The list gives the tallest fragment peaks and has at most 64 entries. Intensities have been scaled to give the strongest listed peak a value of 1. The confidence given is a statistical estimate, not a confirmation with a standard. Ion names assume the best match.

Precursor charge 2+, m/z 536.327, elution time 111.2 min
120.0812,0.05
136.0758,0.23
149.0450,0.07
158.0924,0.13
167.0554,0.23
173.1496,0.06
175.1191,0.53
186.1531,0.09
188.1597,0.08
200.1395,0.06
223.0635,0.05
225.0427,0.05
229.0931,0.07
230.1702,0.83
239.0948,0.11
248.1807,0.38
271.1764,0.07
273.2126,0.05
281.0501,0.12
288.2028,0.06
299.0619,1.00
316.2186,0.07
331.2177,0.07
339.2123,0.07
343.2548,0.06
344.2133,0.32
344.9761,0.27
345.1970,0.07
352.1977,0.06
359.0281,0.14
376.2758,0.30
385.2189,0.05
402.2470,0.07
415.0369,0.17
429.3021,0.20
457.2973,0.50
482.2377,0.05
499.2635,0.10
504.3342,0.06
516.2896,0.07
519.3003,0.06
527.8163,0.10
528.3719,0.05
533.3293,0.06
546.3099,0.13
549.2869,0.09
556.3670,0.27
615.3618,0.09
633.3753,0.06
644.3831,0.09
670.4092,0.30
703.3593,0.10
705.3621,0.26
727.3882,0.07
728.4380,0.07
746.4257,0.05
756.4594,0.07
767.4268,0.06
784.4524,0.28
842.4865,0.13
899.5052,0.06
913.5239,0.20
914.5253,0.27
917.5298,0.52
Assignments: y1 = 175.1191, y2 = 288.2028, y3 = 402.2470, y4 = 516.2896, y5 = 615.3618, y6 = 728.4380, b1 = 344.2133, b2 = 457.2973, b3 = 556.3670, b4 = 670.4092, b5 = 784.4524, y1-NH3 = 158.0924, y2-NH3 = 271.1764, y3-NH3 = 385.2189, y4-NH3 = 499.2635, b5-NH3 = 767.4268, a1 = 316.2186, a2 = 429.3021, a3 = 528.3719, a5 = 756.4594, prec-NH3^2 = 527.8163, tag ion = 230.1702
Assignment: (+229.16)-NLVNNLR
Confidence: 0.99
Mods: a TMT 6/10/11-plex tag on the N-terminus
Elemental formula: C43[13C]4H83N14[15N]O13
Calculated monoisotopic mass: 1070.6399 Da
Intensity explained: 41%
Bond coverage: 6 of 6
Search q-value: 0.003
Protein match: Myeloid cell nuclear differentiation antigen (MNDA, P41218)
Position in protein: 77-83
Protein's organism: Homo sapiens
Precursor neutral mass: 1070.639 Da

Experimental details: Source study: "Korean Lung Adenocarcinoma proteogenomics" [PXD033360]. Taxon: Homo sapiens. Proteins were proteolysed with trypsin. Instrument: Q Exactive (fragmentation by HCD).